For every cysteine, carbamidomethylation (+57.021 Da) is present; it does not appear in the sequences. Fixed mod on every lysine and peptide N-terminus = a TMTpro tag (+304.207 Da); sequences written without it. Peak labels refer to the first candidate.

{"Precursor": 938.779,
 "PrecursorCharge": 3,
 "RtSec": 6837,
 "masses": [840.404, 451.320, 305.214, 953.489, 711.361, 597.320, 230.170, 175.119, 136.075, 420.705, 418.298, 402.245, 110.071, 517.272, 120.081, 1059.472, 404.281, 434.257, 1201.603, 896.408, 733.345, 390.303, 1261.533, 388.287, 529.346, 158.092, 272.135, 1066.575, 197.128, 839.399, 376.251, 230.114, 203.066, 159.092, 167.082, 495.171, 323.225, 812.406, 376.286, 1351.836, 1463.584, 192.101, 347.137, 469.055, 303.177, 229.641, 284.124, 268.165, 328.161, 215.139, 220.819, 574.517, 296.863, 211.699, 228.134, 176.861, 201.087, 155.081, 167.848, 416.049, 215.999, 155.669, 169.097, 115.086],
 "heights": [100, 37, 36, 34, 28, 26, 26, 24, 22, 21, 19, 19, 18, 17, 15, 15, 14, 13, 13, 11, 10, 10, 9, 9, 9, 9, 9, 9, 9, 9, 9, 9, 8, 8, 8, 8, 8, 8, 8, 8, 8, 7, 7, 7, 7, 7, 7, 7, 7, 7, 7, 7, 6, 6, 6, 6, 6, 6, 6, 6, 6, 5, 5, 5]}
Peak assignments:
ion	m/z
y1 +R	175.119
y3 +IN	402.245
y4 +D	517.272
y6 +TD	733.345
y7 +Y	896.408
y8 +Y	1059.472
y10 +SD	1261.533
y12 +SD	1463.584
b1 +E	434.257
b2 +Y	597.320
b3 +N	711.361
b4 +E	840.404
b5 +L	953.489
b6 +L	1066.575
y1-NH3	158.092
y2-NH3	272.135
a4	812.406
int. LT-H2O	197.128
int. SD	203.066
int. LT	215.139
int. IN	228.134
int. YTDD	495.171
imm. Y	136.075
intact tag	305.214
Proposed peptides: {"EYNELLTAISDSDYYTDDINR": "99%"}
Modifications: only the fixed ones | Formula: C116[13C]7H185N27[15N]2O46 | Calculated monoisotopic mass: 2813.3204 Da | Intensity explained: 53% | Cleavages seen: 14 of 20 | Taxon: Mus musculus | Observed mass: 2813.315 Da | Order taken from the database: T7-I9, S10-D11, S12-D13, T16-D17, I19-N20

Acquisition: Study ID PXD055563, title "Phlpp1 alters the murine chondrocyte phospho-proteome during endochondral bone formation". Sample: Mus musculus. Sample details: material: chondrocytes; extract: total protein (unenriched); fraction: 04. Digestion: trypsin. Run on Orbitrap Fusion Lumos.